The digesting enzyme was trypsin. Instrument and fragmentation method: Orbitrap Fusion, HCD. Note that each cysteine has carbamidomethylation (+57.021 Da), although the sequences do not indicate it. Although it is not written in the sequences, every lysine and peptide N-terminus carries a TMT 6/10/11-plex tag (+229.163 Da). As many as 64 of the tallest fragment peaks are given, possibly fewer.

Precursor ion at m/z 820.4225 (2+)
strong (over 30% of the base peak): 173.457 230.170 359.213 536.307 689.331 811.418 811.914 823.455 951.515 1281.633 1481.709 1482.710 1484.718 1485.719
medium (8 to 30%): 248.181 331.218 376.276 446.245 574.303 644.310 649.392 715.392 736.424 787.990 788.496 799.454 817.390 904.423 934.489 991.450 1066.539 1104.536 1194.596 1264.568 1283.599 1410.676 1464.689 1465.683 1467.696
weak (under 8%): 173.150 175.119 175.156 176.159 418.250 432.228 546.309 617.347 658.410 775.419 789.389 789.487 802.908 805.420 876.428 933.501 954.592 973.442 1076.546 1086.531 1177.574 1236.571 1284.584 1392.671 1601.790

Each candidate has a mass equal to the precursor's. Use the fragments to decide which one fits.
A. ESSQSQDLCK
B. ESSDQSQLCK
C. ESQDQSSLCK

C (ESQDQSSLCK). The b and y ions that match come to 11 for A, 10 for B and 18 for C.

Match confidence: 99%
Labelled peaks:
230.170: tag ion
331.218: a1
359.213: b1
376.276: y1
418.250: a2
446.245: b2
536.307: y2
546.309: a3
574.303: b3
649.392: y3
689.331: b4
736.424: y4
789.389: a5
811.418: parent-H2O²⁺
811.914: parent-NH3²⁺
817.390: b5
823.455: y5
876.428: a6
904.423: b6
933.501: y6-H2O
934.489: y6-NH3
951.515: y6
973.442: b7-H2O
991.450: b7
1066.539: y7
1076.546: a8
1086.531: b8-H2O
1104.536: b8
1177.574: y8-NH3
1194.596: y8
1236.571: a9
1264.568: b9
1281.633: y9